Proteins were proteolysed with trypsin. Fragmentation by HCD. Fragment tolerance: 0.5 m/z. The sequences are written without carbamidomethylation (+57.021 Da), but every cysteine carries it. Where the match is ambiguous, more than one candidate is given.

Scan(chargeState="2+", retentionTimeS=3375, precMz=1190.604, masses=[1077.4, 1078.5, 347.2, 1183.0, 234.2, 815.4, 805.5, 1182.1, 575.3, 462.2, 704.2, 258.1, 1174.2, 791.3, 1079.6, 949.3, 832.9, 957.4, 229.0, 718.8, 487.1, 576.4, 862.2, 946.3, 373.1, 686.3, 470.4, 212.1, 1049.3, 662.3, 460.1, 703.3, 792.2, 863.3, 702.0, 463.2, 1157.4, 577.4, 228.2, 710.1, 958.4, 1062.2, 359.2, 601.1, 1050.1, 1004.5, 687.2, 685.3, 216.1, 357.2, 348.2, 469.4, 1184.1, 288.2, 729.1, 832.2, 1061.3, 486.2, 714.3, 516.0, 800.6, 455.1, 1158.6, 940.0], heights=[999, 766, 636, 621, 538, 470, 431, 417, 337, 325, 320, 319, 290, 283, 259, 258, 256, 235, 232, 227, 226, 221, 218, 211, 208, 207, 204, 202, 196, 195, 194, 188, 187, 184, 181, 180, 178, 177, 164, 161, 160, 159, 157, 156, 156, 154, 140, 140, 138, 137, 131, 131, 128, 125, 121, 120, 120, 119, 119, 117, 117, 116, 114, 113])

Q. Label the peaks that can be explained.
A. b9 (1077.4), b9 isotope (1078.5), y3 (347.2), y2 (234.2), y7-NH3 (815.4), y5 (575.3), y4 (462.2), b6 (791.3), b8 (949.3), a4 (487.1), b7 (862.2), y6-NH3 (686.3), b5 (662.3), y6 (703.3), b6 isotope (792.2), b10-NH3 (1157.4), y6-H2O (685.3), y2-H2O (216.1), b2 (288.2), y7 (832.2)

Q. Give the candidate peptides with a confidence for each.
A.
1. RMNIFEASQPNFLEQLDLSK: 99%

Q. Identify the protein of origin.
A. Thiazole synthase (thiG, O31618), residues 46 to 65.

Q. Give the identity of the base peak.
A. The peak at m/z 1077.4 belongs to b9, i.e. the first 9 residues (RMNIFEASQ), charge 1+.

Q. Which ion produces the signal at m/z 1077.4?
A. The ion b9 accounts for m/z 1077.4: the first 9 residues (RMNIFEASQ), charge 1+.

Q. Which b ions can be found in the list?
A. b2, b5, b6, b7, b8 and b9.